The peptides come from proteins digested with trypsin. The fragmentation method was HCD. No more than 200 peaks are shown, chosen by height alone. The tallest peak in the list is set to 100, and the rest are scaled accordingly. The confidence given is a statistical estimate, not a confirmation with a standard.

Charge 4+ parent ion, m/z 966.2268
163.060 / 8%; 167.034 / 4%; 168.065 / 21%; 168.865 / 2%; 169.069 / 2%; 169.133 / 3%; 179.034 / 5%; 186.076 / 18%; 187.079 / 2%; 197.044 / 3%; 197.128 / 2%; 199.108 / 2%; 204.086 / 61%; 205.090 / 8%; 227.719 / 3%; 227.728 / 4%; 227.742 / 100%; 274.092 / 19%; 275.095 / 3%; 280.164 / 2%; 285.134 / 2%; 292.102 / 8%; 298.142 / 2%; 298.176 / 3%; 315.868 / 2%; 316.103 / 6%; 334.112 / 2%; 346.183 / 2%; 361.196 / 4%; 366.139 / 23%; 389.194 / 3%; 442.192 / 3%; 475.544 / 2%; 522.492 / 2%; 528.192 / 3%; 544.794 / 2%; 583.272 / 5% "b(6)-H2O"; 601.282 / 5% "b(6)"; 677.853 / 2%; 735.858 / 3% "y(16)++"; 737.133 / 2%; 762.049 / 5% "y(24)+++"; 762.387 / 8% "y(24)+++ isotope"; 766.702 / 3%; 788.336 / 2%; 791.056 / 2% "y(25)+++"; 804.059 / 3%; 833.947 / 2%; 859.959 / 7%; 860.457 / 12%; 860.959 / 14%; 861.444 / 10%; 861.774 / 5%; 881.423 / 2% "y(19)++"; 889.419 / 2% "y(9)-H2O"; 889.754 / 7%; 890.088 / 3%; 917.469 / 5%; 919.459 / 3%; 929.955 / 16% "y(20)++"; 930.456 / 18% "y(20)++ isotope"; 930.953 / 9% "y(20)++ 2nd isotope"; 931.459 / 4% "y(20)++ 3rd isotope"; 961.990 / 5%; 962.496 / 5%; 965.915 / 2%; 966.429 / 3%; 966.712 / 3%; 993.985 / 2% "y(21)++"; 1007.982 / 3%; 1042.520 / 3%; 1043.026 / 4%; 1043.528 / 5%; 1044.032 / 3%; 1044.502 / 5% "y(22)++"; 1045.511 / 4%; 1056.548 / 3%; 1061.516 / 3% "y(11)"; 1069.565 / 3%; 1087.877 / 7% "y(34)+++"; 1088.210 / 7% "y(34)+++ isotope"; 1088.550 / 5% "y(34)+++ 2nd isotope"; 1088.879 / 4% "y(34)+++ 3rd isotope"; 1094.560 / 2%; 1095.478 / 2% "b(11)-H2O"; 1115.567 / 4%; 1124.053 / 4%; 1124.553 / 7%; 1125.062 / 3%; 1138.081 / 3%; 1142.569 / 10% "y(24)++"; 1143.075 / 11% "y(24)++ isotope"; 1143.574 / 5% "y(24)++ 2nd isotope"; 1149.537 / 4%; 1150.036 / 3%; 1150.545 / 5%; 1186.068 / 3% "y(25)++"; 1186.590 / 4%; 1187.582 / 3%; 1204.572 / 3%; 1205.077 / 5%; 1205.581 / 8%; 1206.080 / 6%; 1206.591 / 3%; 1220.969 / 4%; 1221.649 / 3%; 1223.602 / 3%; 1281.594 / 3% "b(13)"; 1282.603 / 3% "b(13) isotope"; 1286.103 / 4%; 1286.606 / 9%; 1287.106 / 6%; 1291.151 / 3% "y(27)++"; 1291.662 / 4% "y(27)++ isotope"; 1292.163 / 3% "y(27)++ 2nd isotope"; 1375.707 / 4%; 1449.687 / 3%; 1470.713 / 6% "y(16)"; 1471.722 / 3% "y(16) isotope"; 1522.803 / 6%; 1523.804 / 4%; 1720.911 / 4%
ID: SEPSSLPSQEAPAPLSPVTQPPGHPGPSAGPGLETSTGSR
Certainty: 0.90
Modifications: none
Precursor error: -0.9 ppm
Share of listed intensity explained: 23%
Bond coverage: 10 of 39
Stretches of unproven order: S1-L6, P7-A13, P14-L15, P17-V18, P22-H24, P25-A29, G30-R40